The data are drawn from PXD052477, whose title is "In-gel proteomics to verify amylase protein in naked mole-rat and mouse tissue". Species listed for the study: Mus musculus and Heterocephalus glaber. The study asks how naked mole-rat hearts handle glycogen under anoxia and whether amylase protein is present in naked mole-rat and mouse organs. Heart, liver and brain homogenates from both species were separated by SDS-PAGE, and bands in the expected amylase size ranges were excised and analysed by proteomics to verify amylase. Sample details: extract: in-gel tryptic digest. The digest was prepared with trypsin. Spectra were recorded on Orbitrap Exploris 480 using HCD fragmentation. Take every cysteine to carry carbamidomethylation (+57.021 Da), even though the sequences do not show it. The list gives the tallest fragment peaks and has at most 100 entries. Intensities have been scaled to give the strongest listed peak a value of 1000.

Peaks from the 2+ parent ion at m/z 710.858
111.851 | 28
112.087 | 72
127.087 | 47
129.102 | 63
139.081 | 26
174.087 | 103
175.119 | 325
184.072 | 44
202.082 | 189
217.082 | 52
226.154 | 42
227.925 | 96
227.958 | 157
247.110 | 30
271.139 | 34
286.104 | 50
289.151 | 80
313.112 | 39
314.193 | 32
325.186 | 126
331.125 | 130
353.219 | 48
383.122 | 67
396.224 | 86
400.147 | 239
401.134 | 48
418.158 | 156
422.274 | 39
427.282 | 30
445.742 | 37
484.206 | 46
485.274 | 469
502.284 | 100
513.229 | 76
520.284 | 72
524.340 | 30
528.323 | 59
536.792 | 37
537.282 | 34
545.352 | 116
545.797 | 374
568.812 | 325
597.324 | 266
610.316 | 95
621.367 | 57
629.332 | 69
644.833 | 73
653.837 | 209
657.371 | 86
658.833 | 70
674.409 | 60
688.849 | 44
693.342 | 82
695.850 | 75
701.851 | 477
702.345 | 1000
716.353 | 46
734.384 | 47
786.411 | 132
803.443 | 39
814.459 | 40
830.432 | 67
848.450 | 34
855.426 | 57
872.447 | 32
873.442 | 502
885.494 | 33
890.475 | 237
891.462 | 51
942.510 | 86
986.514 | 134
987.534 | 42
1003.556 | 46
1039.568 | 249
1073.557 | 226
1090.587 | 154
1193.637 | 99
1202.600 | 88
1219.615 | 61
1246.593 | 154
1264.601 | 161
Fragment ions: {"702.345": "prec-17^2+", "873.442": "y7-17", "701.851": "prec-18^2+", "545.797": "y9^2+", "175.119": "y1", "400.147": "b4-18", "890.475": "y7", "1073.557": "y9-17", "653.837": "y11^2+", "202.082": "b2", "418.158": "b4", "1090.587": "y9", "1246.593": "b11", "986.514": "y8-17", "786.411": "y6-17", "331.125": "b3", "545.352": "y4", "174.087": "a2", "502.284": "y8^2+", "610.316": "y10^2+", "1202.600": "y10-17", "657.371": "y5-17", "513.229": "b5-18", "644.833": "y11-18^2+", "112.087": "imm(R-17)", "1219.615": "y10", "528.323": "y4-17", "217.082": "int. SE", "401.134": "b4-17", "1003.556": "y8", "184.072": "b2-18", "803.443": "y6", "313.112": "b3-18", "445.742": "y7^2+", "536.792": "y9-18^2+", "537.282": "y9-17^2+", "314.193": "y2-17", "872.447": "y7-18", "427.282": "y3-17"}
Proposed peptides:
- NSESISEETLRR - 99%
Modified residues: none
Monoisotopic mass: 1419.6954 Da
Backbone bonds with an ion: 8 of 11
Observed mass: 1419.701 Da
Residues whose order the peaks leave open: T9-R11